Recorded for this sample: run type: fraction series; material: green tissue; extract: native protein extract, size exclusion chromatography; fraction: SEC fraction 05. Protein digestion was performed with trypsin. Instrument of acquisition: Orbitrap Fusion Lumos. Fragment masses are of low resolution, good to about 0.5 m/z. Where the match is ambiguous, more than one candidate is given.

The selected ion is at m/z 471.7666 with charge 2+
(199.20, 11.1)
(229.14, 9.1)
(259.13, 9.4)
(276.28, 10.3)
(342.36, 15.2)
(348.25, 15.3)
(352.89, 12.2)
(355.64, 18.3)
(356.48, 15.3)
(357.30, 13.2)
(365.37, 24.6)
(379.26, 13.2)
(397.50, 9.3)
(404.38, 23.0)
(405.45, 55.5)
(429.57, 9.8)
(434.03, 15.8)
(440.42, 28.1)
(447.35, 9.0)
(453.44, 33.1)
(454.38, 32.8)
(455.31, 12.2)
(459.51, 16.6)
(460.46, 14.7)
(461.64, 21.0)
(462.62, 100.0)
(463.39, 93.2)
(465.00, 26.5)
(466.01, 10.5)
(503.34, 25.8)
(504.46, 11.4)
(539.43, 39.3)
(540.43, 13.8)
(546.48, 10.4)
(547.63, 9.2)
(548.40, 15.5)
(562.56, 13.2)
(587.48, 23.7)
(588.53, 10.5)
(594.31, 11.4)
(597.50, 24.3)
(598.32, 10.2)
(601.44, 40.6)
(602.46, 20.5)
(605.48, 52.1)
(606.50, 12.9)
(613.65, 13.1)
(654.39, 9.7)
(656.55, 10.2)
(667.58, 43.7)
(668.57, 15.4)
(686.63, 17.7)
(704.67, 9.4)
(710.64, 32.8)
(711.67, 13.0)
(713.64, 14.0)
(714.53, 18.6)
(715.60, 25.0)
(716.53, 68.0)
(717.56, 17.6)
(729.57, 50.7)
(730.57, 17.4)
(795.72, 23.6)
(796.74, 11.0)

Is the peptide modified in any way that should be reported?
No modifications to list.

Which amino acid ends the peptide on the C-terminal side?
E, glutamate.

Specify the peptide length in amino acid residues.
Peptide length = 8 residues.

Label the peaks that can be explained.
199.20 is b2; 276.28 is y2; 404.38 is y3; 440.42 is b4; 462.62 is p-H2O++; 503.34 is y4; 504.46 is y4 isotope; 539.43 is b5; 540.43 is b5 isotope; 667.58 is b6; 668.57 is b6 isotope

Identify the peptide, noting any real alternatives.
VVLQVQQE
How sure: 0.95

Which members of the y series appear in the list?
y2, y3 and y4.

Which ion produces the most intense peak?
The signal at m/z 462.62 corresponds to p-H2O++, namely the whole peptide after loss of water.